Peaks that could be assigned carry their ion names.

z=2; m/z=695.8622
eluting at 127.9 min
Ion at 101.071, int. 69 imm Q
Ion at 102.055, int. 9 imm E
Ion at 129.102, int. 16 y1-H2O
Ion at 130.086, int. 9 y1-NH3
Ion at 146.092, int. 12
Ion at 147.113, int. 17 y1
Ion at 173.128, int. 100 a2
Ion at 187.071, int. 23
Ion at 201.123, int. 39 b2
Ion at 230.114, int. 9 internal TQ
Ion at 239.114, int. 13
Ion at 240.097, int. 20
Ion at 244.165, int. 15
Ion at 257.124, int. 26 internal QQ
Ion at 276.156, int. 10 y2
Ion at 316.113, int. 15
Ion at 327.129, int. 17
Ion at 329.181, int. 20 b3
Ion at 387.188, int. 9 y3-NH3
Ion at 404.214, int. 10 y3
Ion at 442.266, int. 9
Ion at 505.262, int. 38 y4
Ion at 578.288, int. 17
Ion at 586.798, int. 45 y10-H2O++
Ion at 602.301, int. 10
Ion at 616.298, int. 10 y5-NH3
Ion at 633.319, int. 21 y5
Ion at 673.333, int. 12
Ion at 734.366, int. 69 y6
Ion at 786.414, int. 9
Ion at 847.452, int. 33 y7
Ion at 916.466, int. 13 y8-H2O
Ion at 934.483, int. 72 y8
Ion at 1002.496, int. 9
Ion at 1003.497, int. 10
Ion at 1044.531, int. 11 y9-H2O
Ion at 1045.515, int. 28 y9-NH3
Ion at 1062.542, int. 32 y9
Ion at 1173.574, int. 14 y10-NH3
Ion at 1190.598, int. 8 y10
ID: SLQQSLTQTQEK 99%
Modified residues: none
Mass error: -0.1 ppm
Matched intensity: 79%
Bond coverage: 10 of 11
Protein match: Polyamine-modulated factor 1-binding protein 1 (PMFBP1, Q8TBY8)
Taxon: Homo sapiens
Observed mass: 1389.710 Da
Order taken from the database: S1-L2

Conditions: Origin (species): Homo sapiens. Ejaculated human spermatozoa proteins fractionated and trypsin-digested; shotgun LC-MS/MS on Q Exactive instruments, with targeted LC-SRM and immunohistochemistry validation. Conditions of this sample: material: ejaculated spermatozoa. Peptides were generated by digestion with trypsin. Fragmentation by HCD.